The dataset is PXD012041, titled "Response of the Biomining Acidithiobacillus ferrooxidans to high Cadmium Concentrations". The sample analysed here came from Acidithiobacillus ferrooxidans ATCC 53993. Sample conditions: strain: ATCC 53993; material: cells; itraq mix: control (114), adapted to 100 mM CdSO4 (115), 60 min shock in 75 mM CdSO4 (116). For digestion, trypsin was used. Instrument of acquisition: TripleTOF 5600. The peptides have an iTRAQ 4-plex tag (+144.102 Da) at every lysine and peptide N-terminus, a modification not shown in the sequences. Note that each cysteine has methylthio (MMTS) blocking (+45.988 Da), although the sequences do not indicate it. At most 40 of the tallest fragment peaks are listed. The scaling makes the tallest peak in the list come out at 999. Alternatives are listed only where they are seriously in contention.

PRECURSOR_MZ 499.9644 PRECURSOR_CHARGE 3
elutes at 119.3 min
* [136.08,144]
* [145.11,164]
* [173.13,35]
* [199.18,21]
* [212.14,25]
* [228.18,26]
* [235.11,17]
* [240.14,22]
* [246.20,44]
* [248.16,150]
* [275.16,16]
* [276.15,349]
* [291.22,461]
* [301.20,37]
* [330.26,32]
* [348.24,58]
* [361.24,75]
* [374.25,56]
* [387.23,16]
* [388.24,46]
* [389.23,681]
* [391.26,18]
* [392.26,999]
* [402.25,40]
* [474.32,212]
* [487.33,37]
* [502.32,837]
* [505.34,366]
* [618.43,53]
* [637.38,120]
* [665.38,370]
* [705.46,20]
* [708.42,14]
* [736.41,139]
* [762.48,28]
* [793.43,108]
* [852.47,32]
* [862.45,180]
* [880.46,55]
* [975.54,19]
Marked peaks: y(1) +K (291.22); y(2) +T (392.26); y(3) +I (505.34); y(4) +L (618.43); y(5) +S (705.46); y(6) +G (762.48); b(1) +M (276.15); b(2) +L (389.23); b(3) +I (502.32); b(4) +Y (665.38); b(5) +A (736.41); b(6) +G (793.43); b(7) +S (880.46); y(2)-H2O (374.25); y(3)-H2O (487.33); y(4)-NH3++ (301.20); b(7)-H2O (862.45); b(8)-H2O (975.54); a(1) (248.16); a(2) (361.24); a(3) (474.32); a(4) (637.38); a(5) (708.42); a(7) (852.47); imm Y (136.08)
Rank 1: MLIYAGSLITK
Confidence: near certain
Mass error: -11.1 ppm; Bond coverage: 10 of 10; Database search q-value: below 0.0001; From protein: CbbQ/NirQ/NorQ/GpvN family protein (p30, Q9X9L2); Residues: 223-233; Protein's organism: Acidithiobacillus ferrooxidans; Neutral mass: 1496.871 Da; Order not shown by the fragments: none